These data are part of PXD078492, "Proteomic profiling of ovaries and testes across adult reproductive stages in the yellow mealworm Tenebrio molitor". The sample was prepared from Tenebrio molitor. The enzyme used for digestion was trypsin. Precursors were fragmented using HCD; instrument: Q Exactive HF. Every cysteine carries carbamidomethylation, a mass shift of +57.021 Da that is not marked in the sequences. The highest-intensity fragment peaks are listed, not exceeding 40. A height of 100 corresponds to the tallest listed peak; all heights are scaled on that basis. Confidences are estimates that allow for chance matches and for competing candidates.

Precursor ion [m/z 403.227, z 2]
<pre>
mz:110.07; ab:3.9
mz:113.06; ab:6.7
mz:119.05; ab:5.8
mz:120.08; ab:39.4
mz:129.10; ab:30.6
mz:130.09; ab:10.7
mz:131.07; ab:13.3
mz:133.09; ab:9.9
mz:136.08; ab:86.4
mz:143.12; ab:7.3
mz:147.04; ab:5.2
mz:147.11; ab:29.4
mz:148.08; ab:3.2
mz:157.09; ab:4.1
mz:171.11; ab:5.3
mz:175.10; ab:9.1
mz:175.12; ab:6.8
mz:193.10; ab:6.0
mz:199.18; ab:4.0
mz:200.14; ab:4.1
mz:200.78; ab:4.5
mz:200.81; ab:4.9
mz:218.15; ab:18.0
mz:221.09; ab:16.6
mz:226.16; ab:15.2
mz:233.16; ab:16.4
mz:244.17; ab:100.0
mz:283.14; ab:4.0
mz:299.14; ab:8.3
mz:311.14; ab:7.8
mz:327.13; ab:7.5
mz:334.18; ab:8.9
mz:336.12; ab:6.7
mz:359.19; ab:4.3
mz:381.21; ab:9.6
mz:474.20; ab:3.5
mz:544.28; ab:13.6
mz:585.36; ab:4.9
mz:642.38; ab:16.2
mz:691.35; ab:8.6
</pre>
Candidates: {"YGLIDPK": "99%"}
Modifications: none
Chemical formula: C38H60N8O11
Calculated mass: 804.4382 Da
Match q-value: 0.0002
Taxon: Tenebrio molitor
Annotated peaks: 244.17 is y2, 136.08 is Y immonium, 129.10 is y1-H2O, 147.11 is y1, 221.09 is b2, 642.38 is y6, 226.16 is y2-H2O, 544.28 is b5-H2O, 130.09 is y1-NH3, 334.18 is b3, 143.12 is int GL-CO, 193.10 is a2, 171.11 is int GL, 585.36 is y5, 359.19 is y3